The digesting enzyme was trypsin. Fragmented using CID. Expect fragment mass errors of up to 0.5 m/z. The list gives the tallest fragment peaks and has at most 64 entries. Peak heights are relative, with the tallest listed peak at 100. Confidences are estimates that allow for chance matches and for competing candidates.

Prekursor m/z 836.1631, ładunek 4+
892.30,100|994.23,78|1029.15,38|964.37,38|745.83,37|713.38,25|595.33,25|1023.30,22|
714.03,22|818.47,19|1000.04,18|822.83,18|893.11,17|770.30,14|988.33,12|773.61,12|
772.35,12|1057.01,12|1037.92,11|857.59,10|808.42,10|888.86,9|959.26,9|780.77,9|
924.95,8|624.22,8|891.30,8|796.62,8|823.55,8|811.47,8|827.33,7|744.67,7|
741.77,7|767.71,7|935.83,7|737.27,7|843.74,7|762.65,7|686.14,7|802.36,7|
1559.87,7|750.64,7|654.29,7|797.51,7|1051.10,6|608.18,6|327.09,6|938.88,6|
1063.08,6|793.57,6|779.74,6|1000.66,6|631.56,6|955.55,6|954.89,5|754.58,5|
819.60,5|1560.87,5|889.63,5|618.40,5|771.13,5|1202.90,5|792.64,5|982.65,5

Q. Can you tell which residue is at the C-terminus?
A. It is lysine (K).

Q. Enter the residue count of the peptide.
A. A total of 31 residues.

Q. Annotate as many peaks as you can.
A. {"b4-H2O": 327.09, "y16³⁺": 595.33, "y17³⁺": 624.22, "b7-H2O": 654.29, "y13²⁺": 713.38, "y20³⁺": 745.83, "y14²⁺": 770.30, "b8 or y21-NH3³⁺": 773.61, "b15²⁺": 780.77, "y22³⁺": 808.42, "y7": 811.47, "y15²⁺": 843.74, "y16²⁺": 892.30, "y17²⁺": 935.83, "b18²⁺": 959.26, "y18²⁺": 964.37, "y27³⁺": 1000.04, "y28³⁺": 1029.15, "y19²⁺": 1037.92}

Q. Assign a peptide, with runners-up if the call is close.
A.
1. GVTSPETTFSTC[+57.0215]FGSPFLPLPAHVYAEMLGK - 99%

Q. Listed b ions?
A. b15 and b18.

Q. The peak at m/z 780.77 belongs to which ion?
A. m/z: 780.77 | Ion: b15²⁺ | Description: the first 15 residues (GVTSPETTFSTCFGS), charge 2+

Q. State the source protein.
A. Phosphoenolpyruvate carboxykinase (ATP) (pckA, P54418), residues 382 to 412.

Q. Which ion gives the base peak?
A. The ion y16²⁺ gives the peak at m/z 892.30; it corresponds to the last 16 residues (PFLPLPAHVYAEMLGK), charge 2+.